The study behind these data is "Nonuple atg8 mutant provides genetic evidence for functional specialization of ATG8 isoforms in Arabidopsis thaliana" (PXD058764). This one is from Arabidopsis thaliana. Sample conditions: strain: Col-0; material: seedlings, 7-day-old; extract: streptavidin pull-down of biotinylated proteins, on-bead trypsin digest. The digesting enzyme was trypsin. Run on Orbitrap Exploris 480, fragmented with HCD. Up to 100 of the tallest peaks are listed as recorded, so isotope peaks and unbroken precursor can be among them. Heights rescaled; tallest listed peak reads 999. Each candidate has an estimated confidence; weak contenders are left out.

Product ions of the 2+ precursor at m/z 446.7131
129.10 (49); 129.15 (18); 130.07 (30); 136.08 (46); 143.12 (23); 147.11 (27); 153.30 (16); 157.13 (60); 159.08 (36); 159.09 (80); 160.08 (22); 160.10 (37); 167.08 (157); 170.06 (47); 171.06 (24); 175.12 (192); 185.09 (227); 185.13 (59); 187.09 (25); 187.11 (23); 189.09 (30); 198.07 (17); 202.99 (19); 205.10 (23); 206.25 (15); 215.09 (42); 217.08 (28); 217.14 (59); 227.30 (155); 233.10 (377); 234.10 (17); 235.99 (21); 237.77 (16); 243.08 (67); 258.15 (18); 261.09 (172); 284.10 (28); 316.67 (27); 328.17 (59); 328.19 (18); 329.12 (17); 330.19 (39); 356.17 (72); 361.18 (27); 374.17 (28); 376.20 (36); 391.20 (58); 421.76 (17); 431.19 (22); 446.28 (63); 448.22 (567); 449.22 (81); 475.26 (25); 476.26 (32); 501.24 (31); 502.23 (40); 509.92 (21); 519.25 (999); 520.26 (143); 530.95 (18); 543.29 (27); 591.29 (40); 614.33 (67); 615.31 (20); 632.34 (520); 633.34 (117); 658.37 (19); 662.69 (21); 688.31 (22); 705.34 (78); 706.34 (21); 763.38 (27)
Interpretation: EMIAGSER
Probability correct: 95%
Mass error: -0.4 ppm; Backbone bonds with an ion: 5 of 7; Measured neutral mass: 891.412 Da
Ions assigned:
* 175.12 = y1
* 391.20 = y3
* 519.25 = y5
* 632.34 = y6
* 316.67 = y6++
* 763.38 = y7
* 261.09 = b2
* 374.17 = b3
* 431.19 = y4-NH3
* 501.24 = y5-H2O
* 614.33 = y6-H2O
* 615.31 = y6-NH3
* 243.08 = b2-H2O
* 356.17 = b3-H2O
* 233.10 = a2
* 157.13 = IA-CO internal
* 185.13 = IA internal
* 189.09 = SE-CO internal
* 217.08 = SE internal
* 234.10 = a2 iso1
* 520.26 = y5 iso1
* 633.34 = y6 iso1